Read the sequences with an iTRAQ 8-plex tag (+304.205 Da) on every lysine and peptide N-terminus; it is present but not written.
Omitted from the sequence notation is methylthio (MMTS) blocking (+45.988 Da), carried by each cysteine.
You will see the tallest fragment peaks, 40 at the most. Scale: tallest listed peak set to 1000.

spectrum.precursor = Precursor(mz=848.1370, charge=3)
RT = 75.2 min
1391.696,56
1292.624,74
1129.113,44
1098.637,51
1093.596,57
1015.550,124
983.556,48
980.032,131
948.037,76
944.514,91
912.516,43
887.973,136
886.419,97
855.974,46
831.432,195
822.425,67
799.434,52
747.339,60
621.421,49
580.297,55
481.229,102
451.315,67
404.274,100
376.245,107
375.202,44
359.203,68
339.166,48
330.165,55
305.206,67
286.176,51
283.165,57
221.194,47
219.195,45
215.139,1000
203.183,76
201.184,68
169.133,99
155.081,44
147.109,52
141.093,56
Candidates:
  AM(+15.99)TFDLDDKILAAVGAAPV, 99%
Formula: C100[13C]14H188N26[15N]2O34S; Precursor error: -3.2 ppm; Matched intensity: 55%; Cleavages seen: 10 of 18
Matched peaks:
| m/z | ion |
|---|---|
| 215.139 | y2 |
| 831.432 | b9(2+) |
| 887.973 | b10(2+) |
| 980.032 | b12(2+) |
| 1015.550 | b13(2+) |
| 376.245 | b1 |
| 886.419 | b5 |
| 944.514 | b11(2+) |
| 822.425 | b9-18(2+) |
| 1093.596 | b15(2+) |
| 286.176 | y3 |
| 1129.113 | b16(2+) |

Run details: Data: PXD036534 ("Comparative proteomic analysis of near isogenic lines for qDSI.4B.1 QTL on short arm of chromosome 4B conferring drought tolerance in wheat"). Source organism: Triticum aestivum. The sample: strain: near-isogenic line pair qDSI.4B.1-8; material: flag leaf; time: 7 days after anthesis; fraction: 8. Proteins were digested with trypsin. Spectra from Q Exactive HF.